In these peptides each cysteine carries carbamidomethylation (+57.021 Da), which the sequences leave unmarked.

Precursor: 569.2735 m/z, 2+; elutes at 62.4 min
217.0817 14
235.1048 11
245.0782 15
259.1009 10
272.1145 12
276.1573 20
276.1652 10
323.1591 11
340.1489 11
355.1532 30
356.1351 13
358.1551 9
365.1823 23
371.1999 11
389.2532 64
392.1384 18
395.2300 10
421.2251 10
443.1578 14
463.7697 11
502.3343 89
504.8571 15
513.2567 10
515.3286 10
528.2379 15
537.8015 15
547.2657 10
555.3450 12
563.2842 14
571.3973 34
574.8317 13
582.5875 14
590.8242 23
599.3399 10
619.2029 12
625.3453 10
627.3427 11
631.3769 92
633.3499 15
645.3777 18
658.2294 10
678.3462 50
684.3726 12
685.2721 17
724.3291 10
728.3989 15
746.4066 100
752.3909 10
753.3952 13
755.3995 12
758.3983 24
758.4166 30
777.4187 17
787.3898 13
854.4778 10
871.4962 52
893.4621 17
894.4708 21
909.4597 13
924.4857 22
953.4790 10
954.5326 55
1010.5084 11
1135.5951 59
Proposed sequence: EDFDELLTR - 0.99
Modified residues: none | Calculated mass: 1136.5350 Da | Bond coverage: 6 of 8
Fragment ions:
| m/z | ion |
|---|---|
| 276.1652 | y2 |
| 389.2532 | y3 |
| 502.3343 | y4 |
| 631.3769 | y5 |
| 746.4066 | y6 |
| 893.4621 | y7 |
| 245.0782 | b2 |
| 392.1384 | b3 |
| 728.3989 | y6-H2O |
| 217.0817 | a2 |

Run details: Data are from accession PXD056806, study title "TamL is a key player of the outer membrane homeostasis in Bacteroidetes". The sample comes from Flavobacterium johnsoniae. The enzyme used for digestion was trypsin. Instrument for these spectra: timsTOF Pro.